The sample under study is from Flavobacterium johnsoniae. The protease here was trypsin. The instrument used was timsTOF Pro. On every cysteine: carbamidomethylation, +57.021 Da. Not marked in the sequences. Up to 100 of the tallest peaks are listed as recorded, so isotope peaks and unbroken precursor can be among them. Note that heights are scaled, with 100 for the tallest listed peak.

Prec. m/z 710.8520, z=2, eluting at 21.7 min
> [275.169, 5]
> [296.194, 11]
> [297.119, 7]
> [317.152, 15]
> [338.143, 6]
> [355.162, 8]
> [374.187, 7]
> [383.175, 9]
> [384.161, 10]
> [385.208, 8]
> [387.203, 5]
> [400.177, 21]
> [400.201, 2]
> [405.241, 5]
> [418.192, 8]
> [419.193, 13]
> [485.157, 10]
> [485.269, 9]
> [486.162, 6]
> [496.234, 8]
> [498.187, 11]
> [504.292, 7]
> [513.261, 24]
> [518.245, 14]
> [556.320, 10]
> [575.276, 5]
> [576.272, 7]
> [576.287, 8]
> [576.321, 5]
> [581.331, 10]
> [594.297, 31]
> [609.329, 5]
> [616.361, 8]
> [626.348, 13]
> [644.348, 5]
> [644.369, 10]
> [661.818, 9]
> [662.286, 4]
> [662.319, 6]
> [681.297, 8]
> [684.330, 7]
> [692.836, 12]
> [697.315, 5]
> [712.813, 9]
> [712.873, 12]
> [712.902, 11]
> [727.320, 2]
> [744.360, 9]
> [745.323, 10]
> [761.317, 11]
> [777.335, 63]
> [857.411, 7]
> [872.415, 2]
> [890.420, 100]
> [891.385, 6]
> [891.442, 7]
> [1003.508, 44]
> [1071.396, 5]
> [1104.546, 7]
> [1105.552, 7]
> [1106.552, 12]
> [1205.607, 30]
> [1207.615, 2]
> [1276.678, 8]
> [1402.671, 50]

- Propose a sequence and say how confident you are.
  SQTTILDSGDQQK
Chance of being right: 99%
Also possible: none in contention

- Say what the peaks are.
  275.17 [y2]; 317.15 [b3]; 400.18 [b4-H2O]; 418.19 [b4]; 513.26 [b5-H2O]; 575.28 [y5]; 594.30 [y11-H2O^2]; 616.36 [a6]; 626.35 [b6-H2O]; 644.37 [b6]; 777.34 [y7]; 872.42 [y8-H2O]; 890.42 [y8]; 1003.51 [y9]; 1104.55 [y10]; 1105.55 [y10 M+1]; 1205.61 [y11]

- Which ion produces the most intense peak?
  The peak at m/z 890.420 is y8: the last 8 residues (LDSGDQQK), charge 1+.

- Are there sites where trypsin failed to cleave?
  No, none.